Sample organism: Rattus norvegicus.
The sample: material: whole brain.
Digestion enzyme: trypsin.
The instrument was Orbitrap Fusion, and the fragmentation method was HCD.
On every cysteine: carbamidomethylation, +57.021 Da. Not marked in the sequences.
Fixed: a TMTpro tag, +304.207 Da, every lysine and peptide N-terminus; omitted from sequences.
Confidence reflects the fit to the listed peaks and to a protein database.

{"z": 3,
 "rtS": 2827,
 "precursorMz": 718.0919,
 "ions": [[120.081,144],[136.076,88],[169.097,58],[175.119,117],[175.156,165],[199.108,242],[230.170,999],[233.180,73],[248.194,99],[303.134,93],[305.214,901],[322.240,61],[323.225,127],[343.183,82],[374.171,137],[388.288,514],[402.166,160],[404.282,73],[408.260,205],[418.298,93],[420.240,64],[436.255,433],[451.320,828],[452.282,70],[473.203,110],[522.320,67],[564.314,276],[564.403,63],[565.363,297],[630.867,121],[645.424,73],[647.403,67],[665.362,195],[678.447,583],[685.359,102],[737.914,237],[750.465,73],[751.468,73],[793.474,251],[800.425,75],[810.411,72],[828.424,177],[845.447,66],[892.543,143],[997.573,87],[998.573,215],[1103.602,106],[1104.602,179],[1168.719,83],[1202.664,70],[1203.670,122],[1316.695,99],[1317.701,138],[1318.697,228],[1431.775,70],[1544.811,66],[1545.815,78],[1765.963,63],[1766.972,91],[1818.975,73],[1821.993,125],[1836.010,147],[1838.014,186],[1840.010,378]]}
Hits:
1. MQTYKVDLNK [firm]
Mods: only the fixed ones; Formula: C78[13C]21H165N17[15N]6O26S; Monoisotopic mass: 2151.2543 Da; Matched intensity: 43%; Bond coverage: 9 of 9; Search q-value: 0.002; Order not fixed by the main ion series: none
Peaks accounted for: 136.076 immonium Y | 305.214 tag ion | 408.260 a1 | 436.255 b1 | 451.320 y1 | 564.314 b2 | 565.363 y2 | 630.867 b5++ | 647.403 int. KVD | 665.362 b3 | 678.447 y3 | 737.914 b7++ | 793.474 y4 | 800.425 a4 | 810.411 b4-H2O | 828.424 b4 | 892.543 y5